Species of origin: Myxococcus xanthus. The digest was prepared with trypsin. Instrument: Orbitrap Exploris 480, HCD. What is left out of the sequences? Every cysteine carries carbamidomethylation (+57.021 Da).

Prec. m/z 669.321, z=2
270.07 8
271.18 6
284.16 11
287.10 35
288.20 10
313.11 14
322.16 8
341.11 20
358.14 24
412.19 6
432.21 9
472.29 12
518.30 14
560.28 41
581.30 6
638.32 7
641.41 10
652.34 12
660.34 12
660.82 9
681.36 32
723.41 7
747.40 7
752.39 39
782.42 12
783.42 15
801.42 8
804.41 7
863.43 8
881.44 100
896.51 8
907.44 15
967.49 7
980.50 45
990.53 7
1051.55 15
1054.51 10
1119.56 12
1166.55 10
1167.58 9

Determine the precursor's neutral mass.
The value is 1336.627 Da, the product of (m/z − 1.00728) and 2.

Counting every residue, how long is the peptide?
Its length is 12 residues.

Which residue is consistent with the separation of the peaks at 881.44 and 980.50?
The distance between the peaks is 99.06, which fits the residue mass of valine (V), 99.07.

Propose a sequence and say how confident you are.
GNDAVEAYTELR
How sure: 99%

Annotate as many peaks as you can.
270.07 b3-17, 271.18 y2-17, 287.10 b3, 288.20 y2, 341.11 b4-17, 358.14 b4, 432.21 y7-18^2+, 518.30 y4, 681.36 y5, 752.39 y6, 863.43 y7-18, 881.44 y7, 980.50 y8, 1051.55 y9

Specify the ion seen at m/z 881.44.
The identity of the m/z 881.44 peak is y7: the last 7 residues (EAYTELR), charge 1+.

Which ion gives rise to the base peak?
m/z: 881.44 | Ion: y7 | Description: the last 7 residues (EAYTELR), charge 1+